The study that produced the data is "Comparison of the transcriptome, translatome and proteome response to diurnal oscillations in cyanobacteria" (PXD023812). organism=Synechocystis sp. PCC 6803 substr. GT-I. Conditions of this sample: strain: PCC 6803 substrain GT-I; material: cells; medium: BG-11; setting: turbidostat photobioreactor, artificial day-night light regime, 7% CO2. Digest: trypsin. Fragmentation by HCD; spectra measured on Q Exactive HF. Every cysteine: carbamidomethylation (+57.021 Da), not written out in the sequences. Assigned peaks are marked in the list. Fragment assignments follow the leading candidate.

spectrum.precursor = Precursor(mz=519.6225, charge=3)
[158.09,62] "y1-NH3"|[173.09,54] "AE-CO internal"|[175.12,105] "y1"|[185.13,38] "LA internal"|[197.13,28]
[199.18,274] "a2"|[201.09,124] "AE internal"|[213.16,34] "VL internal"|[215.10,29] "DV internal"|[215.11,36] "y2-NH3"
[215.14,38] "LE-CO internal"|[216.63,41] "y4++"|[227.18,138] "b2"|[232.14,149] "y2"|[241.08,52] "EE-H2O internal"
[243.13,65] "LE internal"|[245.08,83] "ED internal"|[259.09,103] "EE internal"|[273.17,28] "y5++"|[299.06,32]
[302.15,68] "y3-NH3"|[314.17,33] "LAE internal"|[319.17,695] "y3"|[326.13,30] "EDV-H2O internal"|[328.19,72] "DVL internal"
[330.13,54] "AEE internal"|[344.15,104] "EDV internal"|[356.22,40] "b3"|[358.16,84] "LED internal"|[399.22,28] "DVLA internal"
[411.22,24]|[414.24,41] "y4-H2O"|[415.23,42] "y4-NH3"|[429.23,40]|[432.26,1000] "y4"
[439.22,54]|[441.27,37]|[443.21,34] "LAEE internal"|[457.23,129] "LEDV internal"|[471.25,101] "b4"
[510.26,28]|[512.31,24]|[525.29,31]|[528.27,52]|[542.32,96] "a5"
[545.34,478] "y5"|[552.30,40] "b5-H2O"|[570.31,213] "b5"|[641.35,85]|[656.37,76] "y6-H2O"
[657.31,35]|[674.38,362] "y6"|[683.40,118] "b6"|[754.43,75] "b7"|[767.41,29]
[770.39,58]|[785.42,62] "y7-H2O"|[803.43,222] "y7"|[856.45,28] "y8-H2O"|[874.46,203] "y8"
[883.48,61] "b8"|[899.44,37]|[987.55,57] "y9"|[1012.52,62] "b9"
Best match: LLEDVLAEEILSGR
Probability correct: 99%
Competing matches: -
Molecular formula: C68H117N17O24 | Explained intensity: 91% | Bond coverage: 12 of 13 | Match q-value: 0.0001 | Source protein: ATP-dependent Clp protease regulatory subunit (clpC, Q55662) | Residues: 775-788 | Measured neutral mass: 1555.846 Da